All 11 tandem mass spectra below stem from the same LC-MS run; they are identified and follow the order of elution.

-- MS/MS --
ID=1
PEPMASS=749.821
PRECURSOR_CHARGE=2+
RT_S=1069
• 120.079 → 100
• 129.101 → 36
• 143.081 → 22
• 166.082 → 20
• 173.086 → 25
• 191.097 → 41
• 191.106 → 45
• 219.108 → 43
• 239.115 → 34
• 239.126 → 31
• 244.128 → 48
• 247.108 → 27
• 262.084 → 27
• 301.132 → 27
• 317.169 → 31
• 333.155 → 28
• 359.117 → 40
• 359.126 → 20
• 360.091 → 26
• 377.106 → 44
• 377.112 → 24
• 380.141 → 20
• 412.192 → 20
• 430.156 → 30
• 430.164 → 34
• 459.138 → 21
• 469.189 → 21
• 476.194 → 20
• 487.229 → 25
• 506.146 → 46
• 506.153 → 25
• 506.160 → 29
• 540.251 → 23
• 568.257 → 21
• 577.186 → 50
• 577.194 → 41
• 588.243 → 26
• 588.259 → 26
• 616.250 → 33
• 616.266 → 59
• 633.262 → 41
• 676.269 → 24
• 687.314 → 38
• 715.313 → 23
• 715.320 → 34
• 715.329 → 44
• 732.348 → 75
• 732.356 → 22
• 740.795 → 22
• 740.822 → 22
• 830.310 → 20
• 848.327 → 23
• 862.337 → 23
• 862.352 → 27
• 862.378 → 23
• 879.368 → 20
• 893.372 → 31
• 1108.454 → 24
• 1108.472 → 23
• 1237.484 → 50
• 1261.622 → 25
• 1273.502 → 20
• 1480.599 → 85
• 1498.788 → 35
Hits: {"FANGGWVM(ox)NDEAAT": "90%"}
Ion assignments: Imm-F = 120.079; y2 = 191.106; y3-H2O = 244.128; internal GGW = 301.132; b3 = 333.155; internal NDE = 359.117; internal M(ox)ND = 377.112; internal NDEA = 430.156; b5-NH3 = 430.164; internal M(ox)NDE = 506.153; b6-NH3 = 616.250; b7-NH3 = 715.320; b7 = 732.348; precursor-H2O++ = 740.822; b8-NH3 = 862.352; b8 = 879.368; b10 = 1108.454; b11 = 1237.484

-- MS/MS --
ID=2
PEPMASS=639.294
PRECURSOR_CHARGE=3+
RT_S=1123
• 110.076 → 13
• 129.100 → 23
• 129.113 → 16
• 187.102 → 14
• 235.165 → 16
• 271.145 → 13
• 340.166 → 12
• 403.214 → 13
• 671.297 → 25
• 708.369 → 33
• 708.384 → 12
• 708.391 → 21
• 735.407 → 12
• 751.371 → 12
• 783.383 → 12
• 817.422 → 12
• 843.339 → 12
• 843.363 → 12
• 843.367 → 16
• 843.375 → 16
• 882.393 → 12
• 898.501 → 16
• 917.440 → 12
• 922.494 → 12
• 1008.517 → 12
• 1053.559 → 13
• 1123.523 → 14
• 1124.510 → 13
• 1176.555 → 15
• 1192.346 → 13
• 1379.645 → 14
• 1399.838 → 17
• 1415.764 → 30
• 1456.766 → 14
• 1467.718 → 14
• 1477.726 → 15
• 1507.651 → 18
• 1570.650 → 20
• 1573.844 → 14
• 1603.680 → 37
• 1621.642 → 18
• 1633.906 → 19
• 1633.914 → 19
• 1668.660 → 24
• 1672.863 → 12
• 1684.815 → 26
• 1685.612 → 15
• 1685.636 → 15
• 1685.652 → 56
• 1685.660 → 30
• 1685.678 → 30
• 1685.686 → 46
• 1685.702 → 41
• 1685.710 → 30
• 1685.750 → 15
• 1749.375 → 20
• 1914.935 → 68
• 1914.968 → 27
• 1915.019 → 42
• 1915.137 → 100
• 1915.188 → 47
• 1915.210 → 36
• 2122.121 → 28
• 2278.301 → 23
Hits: {"(pyro)-QLRQQAHYDAM(ox)DNDIV": "90%"}
Ion assignments: Imm-R = 129.113; b11++ = 671.297; b6 = 708.384; b14++ = 843.363; b8 = 1008.517; b9 = 1123.523; b10-H2O = 1176.555; b13 = 1570.650; b14-NH3 = 1668.660; b14 = 1685.702

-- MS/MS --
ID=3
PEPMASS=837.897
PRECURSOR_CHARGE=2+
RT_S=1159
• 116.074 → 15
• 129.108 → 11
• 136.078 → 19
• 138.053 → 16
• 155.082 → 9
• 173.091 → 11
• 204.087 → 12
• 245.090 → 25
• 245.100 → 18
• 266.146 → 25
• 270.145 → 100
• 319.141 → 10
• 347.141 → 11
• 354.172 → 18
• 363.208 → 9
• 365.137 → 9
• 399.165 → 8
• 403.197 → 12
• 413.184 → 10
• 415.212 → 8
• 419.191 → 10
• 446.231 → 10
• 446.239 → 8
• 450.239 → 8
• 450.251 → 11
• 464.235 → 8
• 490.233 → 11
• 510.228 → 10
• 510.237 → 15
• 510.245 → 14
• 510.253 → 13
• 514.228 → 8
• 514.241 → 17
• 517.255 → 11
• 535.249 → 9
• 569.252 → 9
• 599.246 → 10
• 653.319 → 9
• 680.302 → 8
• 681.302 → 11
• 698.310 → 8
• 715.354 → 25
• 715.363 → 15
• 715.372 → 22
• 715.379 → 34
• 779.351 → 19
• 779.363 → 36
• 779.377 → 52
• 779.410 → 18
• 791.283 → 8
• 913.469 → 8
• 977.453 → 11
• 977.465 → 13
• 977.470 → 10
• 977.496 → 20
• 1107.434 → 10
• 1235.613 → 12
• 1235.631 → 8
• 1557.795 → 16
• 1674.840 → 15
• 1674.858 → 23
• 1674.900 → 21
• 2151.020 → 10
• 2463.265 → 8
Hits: {"AVNSYYPTPPAPM(ox)PGP": "90%"}
Ion assignments: Imm-Y = 136.078; y2-H2O = 155.082; y2 = 173.091; internal PPA = 266.146; y3 = 270.145; b4-H2O = 354.172; y4-H2O = 399.165; internal PAPM(ox) = 413.184; internal PPAPM(ox) = 510.237; y5 = 514.228; b5 = 535.249; b6-H2O = 680.302; b6 = 698.310; y8-CH4SO = 715.372; y8 = 779.377; y10-CH4SO = 913.469; y10 = 977.470

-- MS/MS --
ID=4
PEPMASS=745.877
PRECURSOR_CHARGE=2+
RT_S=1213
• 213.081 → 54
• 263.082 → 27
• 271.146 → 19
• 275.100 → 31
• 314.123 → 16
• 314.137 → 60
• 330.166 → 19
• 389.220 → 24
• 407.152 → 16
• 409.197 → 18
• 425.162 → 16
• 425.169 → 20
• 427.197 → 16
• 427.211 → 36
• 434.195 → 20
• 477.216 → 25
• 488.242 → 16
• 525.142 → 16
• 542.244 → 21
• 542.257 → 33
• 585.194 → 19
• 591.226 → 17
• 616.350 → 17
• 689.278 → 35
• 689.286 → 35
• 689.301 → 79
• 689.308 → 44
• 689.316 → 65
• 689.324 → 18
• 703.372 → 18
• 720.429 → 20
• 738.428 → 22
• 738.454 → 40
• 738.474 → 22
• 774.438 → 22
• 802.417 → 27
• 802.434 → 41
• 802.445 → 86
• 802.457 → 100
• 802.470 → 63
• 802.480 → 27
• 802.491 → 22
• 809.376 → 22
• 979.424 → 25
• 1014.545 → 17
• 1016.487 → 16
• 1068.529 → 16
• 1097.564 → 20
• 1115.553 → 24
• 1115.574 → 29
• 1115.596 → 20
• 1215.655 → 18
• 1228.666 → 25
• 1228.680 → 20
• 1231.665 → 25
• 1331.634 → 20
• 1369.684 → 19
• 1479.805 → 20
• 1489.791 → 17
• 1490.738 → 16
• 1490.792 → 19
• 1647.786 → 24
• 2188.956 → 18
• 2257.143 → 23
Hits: {"KM(ox)INLSVPDTIDE": "99%"}
Ion assignments: b3 = 389.220; y4 = 477.216; b5 = 616.350; y6 = 689.301; b6 = 703.372; b7-CH4SO = 738.454; b7 = 802.445; b9 = 1014.545; b10-H2O = 1097.564; b10 = 1115.574; b11 = 1228.666; precursor = 1490.738

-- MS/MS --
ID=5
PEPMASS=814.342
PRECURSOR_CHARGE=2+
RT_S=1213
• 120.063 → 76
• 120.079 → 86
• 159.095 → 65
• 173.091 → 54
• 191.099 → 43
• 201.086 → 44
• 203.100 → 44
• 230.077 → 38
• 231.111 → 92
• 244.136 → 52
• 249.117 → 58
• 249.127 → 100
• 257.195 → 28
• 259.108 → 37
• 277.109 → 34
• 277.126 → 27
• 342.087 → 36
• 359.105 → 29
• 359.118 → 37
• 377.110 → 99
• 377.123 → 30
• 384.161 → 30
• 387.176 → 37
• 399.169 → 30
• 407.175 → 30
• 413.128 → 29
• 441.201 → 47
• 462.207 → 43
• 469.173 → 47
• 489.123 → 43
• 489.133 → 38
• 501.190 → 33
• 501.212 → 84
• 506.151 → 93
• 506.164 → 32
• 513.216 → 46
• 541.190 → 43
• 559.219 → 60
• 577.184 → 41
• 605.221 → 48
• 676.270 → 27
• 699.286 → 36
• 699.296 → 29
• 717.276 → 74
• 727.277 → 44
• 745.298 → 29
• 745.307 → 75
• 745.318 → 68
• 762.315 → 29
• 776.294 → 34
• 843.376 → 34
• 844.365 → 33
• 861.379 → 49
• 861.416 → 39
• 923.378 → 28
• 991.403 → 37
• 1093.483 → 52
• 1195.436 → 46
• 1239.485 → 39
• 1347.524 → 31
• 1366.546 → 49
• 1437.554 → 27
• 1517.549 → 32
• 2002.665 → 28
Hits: {"EFANGGWVM(ox)NDEAAT": "90%"}
Ion assignments: y1 = 120.063; Imm-F = 120.079; y2-H2O = 173.091; y2 = 191.099; a2 = 249.127; b2-H2O = 259.108; internal NDE = 359.118; internal M(ox)ND = 377.110; b4 = 462.207; b5-H2O = 501.212; internal M(ox)NDE = 506.151; b6-NH3 = 559.219; b7-NH3 = 745.298; b7 = 762.315; b8-H2O = 843.376; b8-NH3 = 844.365; b8 = 861.379; b9-NH3 = 991.403; b12 = 1366.546; b13 = 1437.554

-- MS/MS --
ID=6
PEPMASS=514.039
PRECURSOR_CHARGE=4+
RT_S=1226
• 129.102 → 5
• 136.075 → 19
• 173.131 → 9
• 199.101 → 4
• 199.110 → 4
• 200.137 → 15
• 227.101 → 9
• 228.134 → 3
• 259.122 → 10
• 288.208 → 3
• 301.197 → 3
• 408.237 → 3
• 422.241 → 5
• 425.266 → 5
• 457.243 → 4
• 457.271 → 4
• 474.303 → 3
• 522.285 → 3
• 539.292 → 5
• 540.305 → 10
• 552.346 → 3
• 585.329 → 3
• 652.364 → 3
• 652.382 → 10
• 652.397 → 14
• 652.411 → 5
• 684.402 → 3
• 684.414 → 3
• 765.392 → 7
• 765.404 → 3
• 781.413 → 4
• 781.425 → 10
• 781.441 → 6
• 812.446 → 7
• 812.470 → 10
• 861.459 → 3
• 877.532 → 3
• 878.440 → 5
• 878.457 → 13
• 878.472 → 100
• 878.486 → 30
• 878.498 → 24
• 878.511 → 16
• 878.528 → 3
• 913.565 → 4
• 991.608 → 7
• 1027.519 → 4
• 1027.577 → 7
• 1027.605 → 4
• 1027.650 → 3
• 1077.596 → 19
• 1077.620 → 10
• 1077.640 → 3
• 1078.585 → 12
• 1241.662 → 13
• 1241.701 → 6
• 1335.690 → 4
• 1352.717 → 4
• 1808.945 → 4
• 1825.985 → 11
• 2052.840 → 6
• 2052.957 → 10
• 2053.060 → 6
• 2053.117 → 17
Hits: {"NLKTLNQYSIPEINHRL": "99%"}
Ion assignments: Imm-Y = 136.075; a2 = 200.137; b2 = 228.134; y2 = 288.208; y3-NH3 = 408.237; y3 = 425.266; y11+++ = 457.243; b4 = 457.271; y4-NH3 = 522.285; b5-H2O = 552.346; y5 = 652.382; b6 = 684.402; y6 = 781.425; b7 = 812.470; y7-NH3 = 861.459; y7 = 878.486; y9 = 1078.585; y10 = 1241.662; y11-NH3 = 1352.717; y15-NH3 = 1808.945; y15 = 1825.985; precursor = 2053.117

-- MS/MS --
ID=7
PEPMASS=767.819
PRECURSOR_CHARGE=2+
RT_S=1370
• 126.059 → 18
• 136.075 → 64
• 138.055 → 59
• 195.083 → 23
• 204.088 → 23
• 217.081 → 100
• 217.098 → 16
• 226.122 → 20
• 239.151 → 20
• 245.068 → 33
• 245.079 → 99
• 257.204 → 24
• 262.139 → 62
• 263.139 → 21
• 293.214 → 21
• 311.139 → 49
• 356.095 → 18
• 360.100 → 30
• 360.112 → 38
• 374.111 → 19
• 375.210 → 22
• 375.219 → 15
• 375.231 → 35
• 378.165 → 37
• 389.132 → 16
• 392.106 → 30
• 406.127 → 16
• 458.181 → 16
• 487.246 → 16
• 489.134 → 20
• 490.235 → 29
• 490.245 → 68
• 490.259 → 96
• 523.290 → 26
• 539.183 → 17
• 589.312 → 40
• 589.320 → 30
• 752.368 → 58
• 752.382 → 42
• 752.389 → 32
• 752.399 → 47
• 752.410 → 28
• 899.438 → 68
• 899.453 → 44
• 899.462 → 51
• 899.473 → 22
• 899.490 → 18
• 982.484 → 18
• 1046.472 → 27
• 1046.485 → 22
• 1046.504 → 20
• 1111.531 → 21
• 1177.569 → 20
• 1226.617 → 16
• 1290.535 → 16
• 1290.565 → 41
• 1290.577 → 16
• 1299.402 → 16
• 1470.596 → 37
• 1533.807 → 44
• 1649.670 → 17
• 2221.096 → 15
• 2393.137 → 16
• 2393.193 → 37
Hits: {"DEDEM(ox)FYVDLDK": "99%"}
Ion assignments: Imm-Y = 136.075; a2 = 217.081; b2 = 245.079; y2 = 262.139; b3 = 360.100; y3 = 375.219; internal YVD = 378.165; y4 = 490.245; internal DEM(ox)F = 539.183; y5 = 589.320; y6 = 752.382; y7 = 899.453; y8-CH4SO = 982.484; y8 = 1046.485; y9-CH4SO = 1111.531; y10 = 1290.565

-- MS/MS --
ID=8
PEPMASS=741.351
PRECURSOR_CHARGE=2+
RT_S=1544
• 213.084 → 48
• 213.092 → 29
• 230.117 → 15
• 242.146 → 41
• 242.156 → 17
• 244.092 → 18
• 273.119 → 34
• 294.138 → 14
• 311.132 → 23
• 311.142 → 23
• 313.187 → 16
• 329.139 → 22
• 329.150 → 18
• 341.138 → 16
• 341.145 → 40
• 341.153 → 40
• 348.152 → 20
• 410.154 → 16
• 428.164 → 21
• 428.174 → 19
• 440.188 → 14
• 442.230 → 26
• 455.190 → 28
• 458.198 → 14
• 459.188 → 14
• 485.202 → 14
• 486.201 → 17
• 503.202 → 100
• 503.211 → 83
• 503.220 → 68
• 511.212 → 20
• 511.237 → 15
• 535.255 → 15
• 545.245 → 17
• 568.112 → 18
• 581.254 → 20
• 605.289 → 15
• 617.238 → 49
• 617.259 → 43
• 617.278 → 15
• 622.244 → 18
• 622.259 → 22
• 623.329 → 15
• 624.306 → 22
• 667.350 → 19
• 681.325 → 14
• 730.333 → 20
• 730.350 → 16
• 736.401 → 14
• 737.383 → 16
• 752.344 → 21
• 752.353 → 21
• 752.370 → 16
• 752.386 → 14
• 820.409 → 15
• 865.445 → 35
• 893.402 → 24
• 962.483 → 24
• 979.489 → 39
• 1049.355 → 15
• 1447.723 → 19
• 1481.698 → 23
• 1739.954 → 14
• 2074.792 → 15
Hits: {"IQAEFYLNPDQSG": "99%"}
Ion assignments: b2 = 242.146; y3-H2O = 273.119; b3 = 313.187; internal PDQ = 341.145; b4 = 442.230; internal NPDQ = 455.190; y5-H2O = 485.202; y5 = 503.211; y6 = 617.259; y7 = 730.333; b6 = 752.353; b7 = 865.445; y8 = 893.402; b8 = 979.489; precursor = 1481.698

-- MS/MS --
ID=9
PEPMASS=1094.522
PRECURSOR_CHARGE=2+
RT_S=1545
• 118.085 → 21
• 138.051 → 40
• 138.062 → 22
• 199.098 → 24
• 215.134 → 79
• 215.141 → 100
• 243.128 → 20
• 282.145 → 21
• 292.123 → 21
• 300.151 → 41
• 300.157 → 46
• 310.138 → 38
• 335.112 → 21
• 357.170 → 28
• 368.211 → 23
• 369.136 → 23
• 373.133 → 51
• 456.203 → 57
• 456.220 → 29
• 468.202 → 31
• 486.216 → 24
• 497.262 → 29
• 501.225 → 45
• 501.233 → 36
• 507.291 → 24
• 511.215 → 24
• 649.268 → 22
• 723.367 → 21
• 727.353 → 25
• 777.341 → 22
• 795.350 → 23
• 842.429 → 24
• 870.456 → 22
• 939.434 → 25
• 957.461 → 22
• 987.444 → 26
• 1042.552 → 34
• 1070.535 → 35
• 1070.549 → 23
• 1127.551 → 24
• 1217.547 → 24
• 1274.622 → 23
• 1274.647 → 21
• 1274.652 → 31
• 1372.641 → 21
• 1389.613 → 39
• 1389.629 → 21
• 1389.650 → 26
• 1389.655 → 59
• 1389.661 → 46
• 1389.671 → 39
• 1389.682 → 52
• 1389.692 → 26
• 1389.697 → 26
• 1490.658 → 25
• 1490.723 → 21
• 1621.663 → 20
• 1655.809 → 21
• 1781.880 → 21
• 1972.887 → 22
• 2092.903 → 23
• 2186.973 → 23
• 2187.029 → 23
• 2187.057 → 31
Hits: {"RPPGGGSNFSLGFDEPTEQPV": "90%"}
Ion assignments: y1 = 118.085; y2 = 215.141; b8 = 723.367; b10-H2O = 939.434; b10 = 957.461; b19++ = 987.444; b11 = 1070.535; b12 = 1127.551; b13 = 1274.622; b14-NH3 = 1372.641; b14 = 1389.655

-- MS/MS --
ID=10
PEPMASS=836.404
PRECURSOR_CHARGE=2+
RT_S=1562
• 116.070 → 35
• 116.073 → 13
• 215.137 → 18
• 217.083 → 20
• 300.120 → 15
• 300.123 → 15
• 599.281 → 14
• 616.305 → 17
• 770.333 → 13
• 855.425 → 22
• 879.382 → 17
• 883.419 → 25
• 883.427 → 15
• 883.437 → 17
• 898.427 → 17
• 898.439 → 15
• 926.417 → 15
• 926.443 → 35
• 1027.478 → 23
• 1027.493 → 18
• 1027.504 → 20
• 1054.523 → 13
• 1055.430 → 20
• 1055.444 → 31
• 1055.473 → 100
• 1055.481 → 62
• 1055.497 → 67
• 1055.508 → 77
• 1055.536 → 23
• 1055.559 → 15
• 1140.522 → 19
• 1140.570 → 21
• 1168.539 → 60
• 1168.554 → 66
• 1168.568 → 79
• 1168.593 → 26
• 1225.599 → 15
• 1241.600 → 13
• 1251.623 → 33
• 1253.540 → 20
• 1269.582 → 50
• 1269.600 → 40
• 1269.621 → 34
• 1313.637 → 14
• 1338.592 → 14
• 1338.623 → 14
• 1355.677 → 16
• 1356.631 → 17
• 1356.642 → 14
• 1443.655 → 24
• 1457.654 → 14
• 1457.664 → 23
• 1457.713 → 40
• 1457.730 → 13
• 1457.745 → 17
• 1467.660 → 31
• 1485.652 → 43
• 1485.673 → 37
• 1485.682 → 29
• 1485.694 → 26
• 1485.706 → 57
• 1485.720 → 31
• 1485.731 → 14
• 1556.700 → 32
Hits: {"GDSSIRYFEITSEAP": "99%"}
Ion assignments: y1 = 116.070; b6-NH3 = 599.281; b6 = 616.305; a8 = 898.439; b8 = 926.443; a9 = 1027.478; b9 = 1055.481; a10 = 1140.570; b10 = 1168.568; b11-H2O = 1251.623; b11 = 1269.621; b12-H2O = 1338.623; b12 = 1356.642; b13-H2O = 1467.660; b13 = 1485.682; b14 = 1556.700

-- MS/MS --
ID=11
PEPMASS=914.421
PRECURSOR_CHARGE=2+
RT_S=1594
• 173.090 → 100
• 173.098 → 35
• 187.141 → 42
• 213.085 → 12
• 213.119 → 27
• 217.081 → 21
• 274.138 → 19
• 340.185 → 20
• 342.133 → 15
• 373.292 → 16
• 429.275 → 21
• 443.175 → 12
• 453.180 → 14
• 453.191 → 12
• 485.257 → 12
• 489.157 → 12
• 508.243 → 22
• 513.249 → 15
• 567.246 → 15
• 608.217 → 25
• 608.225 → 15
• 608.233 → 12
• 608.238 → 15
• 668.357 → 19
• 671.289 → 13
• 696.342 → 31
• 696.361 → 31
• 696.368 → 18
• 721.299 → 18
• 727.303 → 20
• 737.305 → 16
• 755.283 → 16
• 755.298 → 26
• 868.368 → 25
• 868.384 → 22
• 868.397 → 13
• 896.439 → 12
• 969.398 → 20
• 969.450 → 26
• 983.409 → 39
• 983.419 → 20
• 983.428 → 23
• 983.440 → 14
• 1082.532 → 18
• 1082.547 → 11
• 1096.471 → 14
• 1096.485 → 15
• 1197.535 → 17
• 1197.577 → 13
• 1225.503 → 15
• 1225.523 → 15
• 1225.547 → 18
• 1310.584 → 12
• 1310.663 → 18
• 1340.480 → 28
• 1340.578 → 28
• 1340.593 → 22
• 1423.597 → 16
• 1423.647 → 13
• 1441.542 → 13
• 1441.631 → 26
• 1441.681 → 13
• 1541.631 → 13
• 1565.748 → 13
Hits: {"TIPDEEHFIDIEDTPG": "90%"}
Ion assignments: y2 = 173.090; a2 = 187.141; y3 = 274.138; b8 = 969.450; b9 = 1082.532; b10 = 1197.535

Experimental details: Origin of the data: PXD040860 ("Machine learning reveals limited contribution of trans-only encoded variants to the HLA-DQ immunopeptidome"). Sample source (organism): Homo sapiens. HLA-DQ-bound peptides were purified with an HLA-DQ-specific antibody from 16 HLA-homozygous B lymphoblastoid cell lines covering 14 frequent HLA-DQ molecules. The data were used to train and evaluate a peptide presentation predictor and to test whether trans-only HLA-DQ alpha/beta variants contribute to the HLA-DQ immunopeptidome. Each cell line's eluate was fractionated by reversed-phase HPLC, and each fraction was run separately. Conditions of this sample: run type: fraction series; strain: IHW09084; material: HLA-homozygous B lymphoblastoid cells; medium: RPMI with 15% fetal bovine serum and sodium pyruvate; extract: HLA-DQ-bound peptides (SPVL3 antibody affinity eluate); fraction: RP-HPLC fraction 22. Which protease was used? None; the peptides were measured undigested. These spectra were measured on TripleTOF 5600.